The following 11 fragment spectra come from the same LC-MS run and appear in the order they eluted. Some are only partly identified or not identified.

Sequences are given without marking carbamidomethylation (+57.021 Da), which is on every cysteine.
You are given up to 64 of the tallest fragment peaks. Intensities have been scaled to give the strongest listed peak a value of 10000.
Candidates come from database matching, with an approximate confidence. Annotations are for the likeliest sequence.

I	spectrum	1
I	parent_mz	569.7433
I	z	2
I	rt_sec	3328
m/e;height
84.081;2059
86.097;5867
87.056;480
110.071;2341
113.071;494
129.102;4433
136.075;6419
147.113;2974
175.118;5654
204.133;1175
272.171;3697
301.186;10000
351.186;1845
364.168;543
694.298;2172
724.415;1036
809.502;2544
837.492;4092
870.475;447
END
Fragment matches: {"147.113": "y1", "204.133": "y2", "364.168": "y3", "694.298": "y7", "129.102": "y1-18", "84.081": "imm(K-17)", "87.056": "imm(N)"}
Suggested sequence: GMNAAGMAACGK (confidence 90%)
Mods: only the fixed ones
Calculated monoisotopic mass: 1137.4729 Da
Error: -0.8 ppm

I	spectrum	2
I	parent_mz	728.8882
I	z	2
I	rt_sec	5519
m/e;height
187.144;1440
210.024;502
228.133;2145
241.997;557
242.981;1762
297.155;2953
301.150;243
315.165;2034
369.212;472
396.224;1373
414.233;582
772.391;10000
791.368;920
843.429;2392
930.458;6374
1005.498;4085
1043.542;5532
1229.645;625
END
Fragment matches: {"772.391": "y7", "843.429": "y8", "930.458": "y9", "1043.542": "y10", "1229.645": "y12", "228.133": "b2", "315.165": "b3", "414.233": "b4", "297.155": "b3-18", "396.224": "b4-18", "301.150": "internal NSV", "369.212": "internal LSAP"}
Suggested sequence: LNSVLSAPATQEAR (confidence 90%)
Mods: none
Calculated monoisotopic mass: 1455.7682 Da
Error: -4.3 ppm

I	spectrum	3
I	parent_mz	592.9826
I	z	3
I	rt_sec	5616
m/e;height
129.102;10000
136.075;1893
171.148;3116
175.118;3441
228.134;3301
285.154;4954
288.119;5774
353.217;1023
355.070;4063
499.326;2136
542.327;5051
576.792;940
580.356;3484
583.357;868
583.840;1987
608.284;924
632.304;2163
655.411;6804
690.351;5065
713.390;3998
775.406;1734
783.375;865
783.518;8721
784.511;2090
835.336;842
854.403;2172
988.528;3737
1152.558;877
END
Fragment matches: {"175.118": "y1", "783.375": "y6", "854.403": "y7", "1152.558": "y10", "576.792": "y10^2+", "690.351": "y12^2+", "775.406": "y14^2+", "228.134": "b2", "285.154": "b3", "632.304": "y11-17^2+"}
Suggested sequence: INGIVQGQLAHDQVER (confidence 90%)
Mods: none
Calculated monoisotopic mass: 1775.9278 Da
Error: -1.1 ppm

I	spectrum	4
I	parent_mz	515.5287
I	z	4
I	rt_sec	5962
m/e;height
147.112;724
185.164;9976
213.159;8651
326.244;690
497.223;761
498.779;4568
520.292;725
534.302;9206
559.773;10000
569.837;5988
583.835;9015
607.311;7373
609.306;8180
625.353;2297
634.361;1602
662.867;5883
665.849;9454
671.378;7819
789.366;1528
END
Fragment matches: {"147.112": "y1", "607.311": "y5", "498.779": "b8^2+", "534.302": "b9^2+", "583.835": "b10^2+", "634.361": "b11^2+", "662.867": "b12^2+", "625.353": "b11-18^2+", "326.244": "internal LVI"}
Suggested sequence: NLVIRRDEAVTGQSEMLK (confidence 90%)
Mods: none
Calculated monoisotopic mass: 2058.0892 Da
Error: -1.7 ppm

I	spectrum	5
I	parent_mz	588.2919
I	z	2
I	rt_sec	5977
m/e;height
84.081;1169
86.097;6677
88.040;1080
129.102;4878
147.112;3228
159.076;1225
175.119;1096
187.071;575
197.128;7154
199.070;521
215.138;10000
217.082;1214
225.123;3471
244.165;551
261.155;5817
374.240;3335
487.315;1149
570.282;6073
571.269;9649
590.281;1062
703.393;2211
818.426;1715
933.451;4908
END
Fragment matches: {"147.112": "y1", "261.155": "y2", "374.240": "y3", "703.393": "y6", "818.426": "y7", "933.451": "y8", "129.102": "y1-18", "225.123": "b2-18", "215.138": "a2", "199.070": "internal SE-18", "217.082": "internal SE", "84.081": "imm(K-17)", "86.097": "imm(L/I)", "88.040": "imm(D)"}
Suggested sequence: ELDDSEILNK (confidence 99%)
Mods: none
Calculated monoisotopic mass: 1174.5717 Da
Error: -2.1 ppm

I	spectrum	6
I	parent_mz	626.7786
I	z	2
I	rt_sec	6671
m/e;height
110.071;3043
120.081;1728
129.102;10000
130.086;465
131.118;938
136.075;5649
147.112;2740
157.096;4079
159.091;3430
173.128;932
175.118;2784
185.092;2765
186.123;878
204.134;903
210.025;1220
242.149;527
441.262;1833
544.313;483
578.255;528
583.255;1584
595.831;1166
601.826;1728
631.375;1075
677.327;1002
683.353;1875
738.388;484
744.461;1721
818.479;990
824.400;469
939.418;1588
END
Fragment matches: {"147.112": "y1", "204.134": "y2", "578.255": "y5", "677.327": "y6", "824.400": "y7", "939.418": "y8", "583.255": "y10^2+", "185.092": "b2", "129.102": "y1-18", "130.086": "y1-17", "186.123": "y2-18", "157.096": "a2", "120.081": "imm(F)"}
Suggested sequence: SPEDFVDMQGK (confidence 99%)
Mods: none
Calculated monoisotopic mass: 1251.5442 Da
Error: -1.2 ppm

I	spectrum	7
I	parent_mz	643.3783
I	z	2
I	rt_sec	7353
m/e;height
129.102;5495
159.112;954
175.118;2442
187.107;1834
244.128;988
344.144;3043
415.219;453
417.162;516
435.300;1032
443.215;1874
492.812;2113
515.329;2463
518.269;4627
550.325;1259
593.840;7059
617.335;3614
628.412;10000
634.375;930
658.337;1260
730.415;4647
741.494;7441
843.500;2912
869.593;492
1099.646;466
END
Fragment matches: {"175.118": "y1", "515.329": "y4", "628.412": "y5", "741.494": "y6", "869.593": "y7", "435.300": "y7^2+", "492.812": "y8^2+", "1099.646": "y9", "550.325": "y9^2+", "593.840": "y10^2+", "187.107": "b2", "417.162": "b4", "658.337": "b6", "159.112": "a2", "634.375": "precursor-18^2+", "244.128": "internal DK"}
Suggested sequence: VSDDKIIQLVR (confidence 50%) or VSDDKIIQIVR (confidence 50%)
The sequence fits with Ile and with Leu.
Probable second peptide in the scan: IDDVILVGGQTR [z=2] - b3 344.144, b4 443.215, y5 518.269, y6 617.335, y7 730.415, y8 843.500

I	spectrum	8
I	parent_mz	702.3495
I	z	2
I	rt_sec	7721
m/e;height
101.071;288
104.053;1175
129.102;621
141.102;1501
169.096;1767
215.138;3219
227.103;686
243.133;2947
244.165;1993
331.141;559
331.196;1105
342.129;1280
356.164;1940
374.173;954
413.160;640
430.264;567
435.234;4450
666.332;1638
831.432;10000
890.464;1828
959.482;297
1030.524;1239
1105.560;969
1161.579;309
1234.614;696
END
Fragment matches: {"435.234": "y3", "831.432": "y7", "959.482": "y8", "1030.524": "y9", "1161.579": "y10", "243.133": "b2", "374.173": "b3", "356.164": "b3-18", "215.138": "a2", "141.102": "internal PA-28", "169.096": "internal PA", "331.141": "internal MAQ", "101.071": "imm(Q)", "104.053": "imm(M)"}
Suggested sequence: EIMAQPALDPYR (confidence 90%)
Mods: none
Calculated monoisotopic mass: 1402.6915 Da
Error: -5.0 ppm

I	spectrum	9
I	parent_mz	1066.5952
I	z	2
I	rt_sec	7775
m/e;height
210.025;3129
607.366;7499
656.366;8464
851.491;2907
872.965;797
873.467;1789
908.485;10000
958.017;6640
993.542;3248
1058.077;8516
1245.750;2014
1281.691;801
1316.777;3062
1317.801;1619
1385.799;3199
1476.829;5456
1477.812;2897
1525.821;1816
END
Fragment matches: {"656.366": "y7", "1281.691": "y13", "1525.821": "y15", "607.366": "b5", "851.491": "b7", "1245.750": "b11", "1316.777": "b12", "1476.829": "b13", "872.965": "b16^2+", "908.485": "b17^2+", "958.017": "b18^2+", "993.542": "b19^2+", "1058.077": "precursor-17^2+"}
Suggested sequence: RLLSHPFPVVVACPGNAVAK (confidence 90%)
Mods: only the fixed ones
Calculated monoisotopic mass: 2131.1724 Da
Error: +1.6 ppm

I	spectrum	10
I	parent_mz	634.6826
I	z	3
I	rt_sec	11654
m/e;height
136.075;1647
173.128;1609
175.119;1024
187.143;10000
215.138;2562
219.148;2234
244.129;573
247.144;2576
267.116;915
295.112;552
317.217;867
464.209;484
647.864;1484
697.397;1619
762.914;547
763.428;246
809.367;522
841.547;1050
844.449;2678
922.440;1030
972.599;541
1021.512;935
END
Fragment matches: {"317.217": "y3", "841.547": "y9", "972.599": "y10", "647.864": "y14^2+", "697.397": "y15^2+", "762.914": "y16^2+", "844.449": "y17^2+", "215.138": "b2", "187.143": "a2", "136.075": "imm(Y)"}
Suggested sequence: TIYMVGAGHMGGAILLGLK (confidence 90%)
Mods: none
Calculated monoisotopic mass: 1901.0267 Da
Error: -0.4 ppm

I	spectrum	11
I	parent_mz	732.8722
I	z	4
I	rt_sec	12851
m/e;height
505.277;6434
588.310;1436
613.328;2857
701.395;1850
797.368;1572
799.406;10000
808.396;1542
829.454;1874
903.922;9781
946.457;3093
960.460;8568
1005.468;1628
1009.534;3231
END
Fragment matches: {"613.328": "y5", "799.406": "y6", "1009.534": "y8", "505.277": "y8^2+", "808.396": "b6", "797.368": "b13^2+", "903.922": "b16^2+", "960.460": "b17^2+"}
Suggested sequence: LRDFFEIDSEFHGVGGLPIWHESIK (confidence 90%)
Mods: none
Calculated monoisotopic mass: 2927.4606 Da
Error: -0.3 ppm

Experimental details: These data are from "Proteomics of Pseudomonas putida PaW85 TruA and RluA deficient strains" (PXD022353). The sample was sourced from Pseudomonas putida KT2440. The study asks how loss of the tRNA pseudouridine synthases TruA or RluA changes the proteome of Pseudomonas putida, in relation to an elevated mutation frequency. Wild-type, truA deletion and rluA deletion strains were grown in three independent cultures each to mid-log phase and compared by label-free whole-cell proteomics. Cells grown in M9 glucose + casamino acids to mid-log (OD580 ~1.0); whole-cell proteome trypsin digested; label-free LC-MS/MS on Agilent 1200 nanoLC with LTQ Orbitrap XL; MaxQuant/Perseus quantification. Conditions of this sample: strain: PaW85 (KT2440 isogenic); material: whole cells; genotype: rluA deletion; medium: M9 glucose + casamino acids; time: mid-log phase. Cleavage enzyme: trypsin. Spectrometer: LTQ Orbitrap XL.